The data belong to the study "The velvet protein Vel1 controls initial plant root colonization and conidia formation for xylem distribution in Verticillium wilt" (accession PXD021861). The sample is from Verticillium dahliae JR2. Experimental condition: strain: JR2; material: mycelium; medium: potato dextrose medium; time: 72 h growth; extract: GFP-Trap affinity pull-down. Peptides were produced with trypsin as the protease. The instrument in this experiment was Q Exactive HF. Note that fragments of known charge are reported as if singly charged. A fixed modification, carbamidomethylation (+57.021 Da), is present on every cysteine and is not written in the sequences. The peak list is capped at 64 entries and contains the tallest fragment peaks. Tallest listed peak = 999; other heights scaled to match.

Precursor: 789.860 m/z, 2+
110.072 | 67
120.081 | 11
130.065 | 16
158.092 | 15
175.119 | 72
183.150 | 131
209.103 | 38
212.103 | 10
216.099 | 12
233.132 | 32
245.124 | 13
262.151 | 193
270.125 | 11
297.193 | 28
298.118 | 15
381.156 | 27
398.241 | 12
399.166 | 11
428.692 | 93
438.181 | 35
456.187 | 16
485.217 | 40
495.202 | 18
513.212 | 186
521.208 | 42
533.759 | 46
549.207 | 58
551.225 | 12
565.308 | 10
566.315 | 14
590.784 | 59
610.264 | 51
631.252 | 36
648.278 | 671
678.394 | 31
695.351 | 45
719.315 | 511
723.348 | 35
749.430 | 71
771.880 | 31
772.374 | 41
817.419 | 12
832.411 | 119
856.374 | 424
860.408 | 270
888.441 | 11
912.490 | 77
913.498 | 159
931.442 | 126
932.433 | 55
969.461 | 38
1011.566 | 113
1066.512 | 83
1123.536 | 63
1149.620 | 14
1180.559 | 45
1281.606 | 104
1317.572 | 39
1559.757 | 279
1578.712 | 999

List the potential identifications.
(pyro)-QWTGGPIHAPCESR (prob. 0.99)

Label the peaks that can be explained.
{"y1": 175.119, "y2": 262.151, "y4": 551.225, "y5": 648.278, "y6": 719.315, "y7": 856.374, "y7²⁺": 428.692, "y8": 969.461, "y9": 1066.512, "y9²⁺": 533.759, "y10": 1123.536, "y11": 1180.559, "y11²⁺": 590.784, "y12": 1281.606, "b2": 298.118, "b3": 399.166, "b4": 456.187, "b5": 513.212, "b6": 610.264, "b7": 723.348, "b8": 860.408, "b9": 931.442, "b12": 1317.572, "y1-NH3": 158.092, "y2-NH3": 245.124, "y5-NH3": 631.252, "b3-H2O": 381.156, "b4-H2O": 438.181, "b5-H2O": 495.202, "a2": 270.125, "a5": 485.217, "a7": 695.351, "a8": 832.411, "precursor": 1578.712, "int(HA)": 209.103, "int(GGP)": 212.103, "int(TGG)": 216.099, "immonium H": 110.072}

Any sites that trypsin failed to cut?
Missed sites: 0.